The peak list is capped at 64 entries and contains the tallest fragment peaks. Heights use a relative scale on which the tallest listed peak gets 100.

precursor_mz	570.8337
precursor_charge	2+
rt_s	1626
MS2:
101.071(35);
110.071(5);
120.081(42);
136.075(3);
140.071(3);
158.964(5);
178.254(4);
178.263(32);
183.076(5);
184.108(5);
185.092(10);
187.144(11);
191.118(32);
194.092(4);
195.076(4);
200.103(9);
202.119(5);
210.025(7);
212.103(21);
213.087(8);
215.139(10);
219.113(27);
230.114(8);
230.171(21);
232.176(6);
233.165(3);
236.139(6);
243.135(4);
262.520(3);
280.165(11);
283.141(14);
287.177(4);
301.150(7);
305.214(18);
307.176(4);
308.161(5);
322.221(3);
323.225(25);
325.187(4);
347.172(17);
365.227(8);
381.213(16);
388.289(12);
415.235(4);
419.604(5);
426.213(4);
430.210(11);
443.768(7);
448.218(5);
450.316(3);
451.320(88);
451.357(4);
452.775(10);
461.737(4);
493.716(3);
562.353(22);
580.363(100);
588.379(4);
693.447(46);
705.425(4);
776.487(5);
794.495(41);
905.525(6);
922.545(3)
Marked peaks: y1 = 451.320; y2 = 580.363; y3 = 693.447; y4 = 794.495; b2 = 219.113; b3 = 347.172; b4 = 448.218; y2-H2O = 562.353; y4-H2O = 776.487; y5-NH3 = 905.525; y5-H2O++ = 452.775; b4-H2O = 430.210; a2 = 191.118; int TL-CO = 187.144; int AQ = 200.103; int QT-CO = 202.119; int QT-H2O = 212.103; int TL = 215.139; int QT = 230.114; int LE = 243.135; int AQT-H2O = 283.141; int AQT = 301.150; imm(Q) = 101.071; imm(F) = 120.081; cleaved tag = 305.214
Proposed sequence: FAQTLEK(tmtpro)
Assignment confidence: very strong
Chemical formula: C46[13C]7H86N10[15N]2O15
Theoretical neutral mass: 1139.6511 Da
Mass error: +1.5 ppm
Share of listed intensity explained: 69%
Bond coverage: 5 of 6
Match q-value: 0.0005
Source protein: Isocitrate dehydrogenase [NADP], mitochondrial (Idh2, P54071)
Protein positions: 394-400
Species: Mus musculus

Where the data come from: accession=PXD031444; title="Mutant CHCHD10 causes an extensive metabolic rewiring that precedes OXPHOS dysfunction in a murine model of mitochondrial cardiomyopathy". This one is from Mus musculus. Recorded for this sample: material: heart. Proteins were subjected to digestion with trypsin. Tandem mass spectra were obtained on Orbitrap Fusion Lumos by means of HCD fragmentation.